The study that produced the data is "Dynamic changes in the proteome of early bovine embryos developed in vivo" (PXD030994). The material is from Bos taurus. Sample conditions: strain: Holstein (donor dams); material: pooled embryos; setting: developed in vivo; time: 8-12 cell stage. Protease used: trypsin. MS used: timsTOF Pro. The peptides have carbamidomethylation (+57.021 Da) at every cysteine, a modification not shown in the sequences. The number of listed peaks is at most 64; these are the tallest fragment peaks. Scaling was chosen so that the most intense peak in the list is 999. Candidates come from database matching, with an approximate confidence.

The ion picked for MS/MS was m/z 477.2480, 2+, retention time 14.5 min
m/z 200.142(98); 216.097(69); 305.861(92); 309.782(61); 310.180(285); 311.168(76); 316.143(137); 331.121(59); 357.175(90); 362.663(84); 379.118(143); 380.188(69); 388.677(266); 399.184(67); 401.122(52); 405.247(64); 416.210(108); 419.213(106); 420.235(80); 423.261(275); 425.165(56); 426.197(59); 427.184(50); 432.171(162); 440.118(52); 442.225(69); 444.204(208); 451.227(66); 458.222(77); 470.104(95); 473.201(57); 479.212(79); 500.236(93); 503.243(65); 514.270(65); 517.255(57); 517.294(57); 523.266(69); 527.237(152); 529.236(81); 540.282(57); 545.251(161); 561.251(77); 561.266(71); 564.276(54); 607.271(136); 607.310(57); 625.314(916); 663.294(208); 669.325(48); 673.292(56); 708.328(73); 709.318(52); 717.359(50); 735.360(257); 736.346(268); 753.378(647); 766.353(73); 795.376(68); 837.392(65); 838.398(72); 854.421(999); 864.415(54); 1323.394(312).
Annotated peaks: {"y2": 310.18, "y3": 423.26, "y5": 625.31, "y6": 753.38, "y7": 854.42, "b4": 416.21, "y3-H2O": 405.25, "y5-H2O": 607.31, "y6-H2O": 735.36, "y6-NH3": 736.35, "y7-NH3": 837.39, "b3-H2O": 311.17, "b4-NH3": 399.18, "int. QS": 216.10, "int. TQSD": 432.17, "int. SDLY": 479.21}
Top hit: VTQSDLYK
Match probability: 99%
Also possible: none in contention
Modifications: none
Chemical formula: C42H68N10O15
Theoretical neutral mass: 952.4866 Da
Error: -5.4 ppm
Explained intensity: 50%
Cleavages seen: 6 of 7
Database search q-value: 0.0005
Source protein: TPD52 like 2 (TPD52L2, A0A3Q1MQD7)
Residues: 120-127
Protein's organism: Bos taurus
Precursor neutral mass: 952.481 Da